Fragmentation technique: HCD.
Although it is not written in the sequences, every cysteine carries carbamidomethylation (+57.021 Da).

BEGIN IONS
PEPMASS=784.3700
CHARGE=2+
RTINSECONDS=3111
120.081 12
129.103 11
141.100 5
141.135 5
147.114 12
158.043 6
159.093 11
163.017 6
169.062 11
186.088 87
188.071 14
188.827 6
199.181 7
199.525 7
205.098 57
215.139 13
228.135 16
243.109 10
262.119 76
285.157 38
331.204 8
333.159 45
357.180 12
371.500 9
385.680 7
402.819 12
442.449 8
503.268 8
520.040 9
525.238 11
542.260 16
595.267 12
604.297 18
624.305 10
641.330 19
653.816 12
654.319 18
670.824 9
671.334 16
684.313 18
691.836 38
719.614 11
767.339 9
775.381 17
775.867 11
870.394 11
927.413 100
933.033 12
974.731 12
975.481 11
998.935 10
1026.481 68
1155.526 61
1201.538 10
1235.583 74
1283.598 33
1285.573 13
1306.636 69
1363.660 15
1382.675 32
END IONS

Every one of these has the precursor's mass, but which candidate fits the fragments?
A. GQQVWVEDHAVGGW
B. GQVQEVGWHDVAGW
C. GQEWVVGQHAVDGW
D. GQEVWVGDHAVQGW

The answer is GQVQEVGWHDVAGW, option B.

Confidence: 0.99
Peaks accounted for: {"W immonium": 159.093, "b2-NH3": 169.062, "b2": 186.088, "y1": 205.098, "int QV": 228.135, "y2": 262.119, "b3": 285.157, "y3": 333.159, "int VQE": 357.180, "b5-NH3": 525.238, "b5": 542.260, "b6-NH3": 624.305, "b6": 641.330, "b12 2+": 653.816, "b12 2+ iso1": 654.319, "y6": 684.313, "y12 2+": 691.836, "precursor-H2O 2+": 775.381, "precursor-NH3 2+": 775.867, "y7": 870.394, "y8": 927.413, "y9": 1026.481, "y10": 1155.526, "b11": 1235.583, "y11": 1283.598, "b12": 1306.636, "b13": 1363.660, "y12": 1382.675}